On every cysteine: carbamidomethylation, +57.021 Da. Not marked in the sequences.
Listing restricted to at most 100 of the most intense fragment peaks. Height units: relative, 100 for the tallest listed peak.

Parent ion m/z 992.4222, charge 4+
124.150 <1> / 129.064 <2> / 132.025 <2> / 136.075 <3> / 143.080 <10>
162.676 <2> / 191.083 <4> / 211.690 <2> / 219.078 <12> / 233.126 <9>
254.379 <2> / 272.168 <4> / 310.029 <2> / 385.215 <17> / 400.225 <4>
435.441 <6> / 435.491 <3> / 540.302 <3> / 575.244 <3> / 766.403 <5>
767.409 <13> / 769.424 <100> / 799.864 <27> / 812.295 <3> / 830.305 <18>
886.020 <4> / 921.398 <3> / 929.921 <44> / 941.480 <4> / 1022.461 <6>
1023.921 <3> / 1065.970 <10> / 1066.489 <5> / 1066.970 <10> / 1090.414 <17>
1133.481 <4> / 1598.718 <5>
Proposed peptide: SMLDAGPDSWGSDAEQSTSGQPYPTSDQEGDPGSKQPR with an M+1 precursor
How sure: 90%
Calculated monoisotopic mass: 3964.6930 Da; Explained intensity: 65%; From protein: Ligand-dependent corepressor (LCOR, Q96JN0); Protein positions: 303-340; Measured neutral mass: 3965.660 Da (M+1 peak); Stretches of unproven order: S1-M2, L3-G6, P7-S12, D13-T18, G20-Q21, P22-Y23, P24-D31, P32-K35, P37-R38
Peak labels: 129.064 internal AG, 136.075 Imm-Y, 191.083 a2, 219.078 b2, 272.168 y2, 385.215 y7²⁺, 400.225 y3, 575.244 b6, 769.424 y7, 799.864 y15²⁺, 921.398 y26³⁺, 929.921 y17²⁺, 1022.461 y19²⁺, 1065.970 y20²⁺, 1598.718 y15

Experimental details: Sample: Homo sapiens. Cleavage enzyme: trypsin. Fragmentation was carried out by HCD.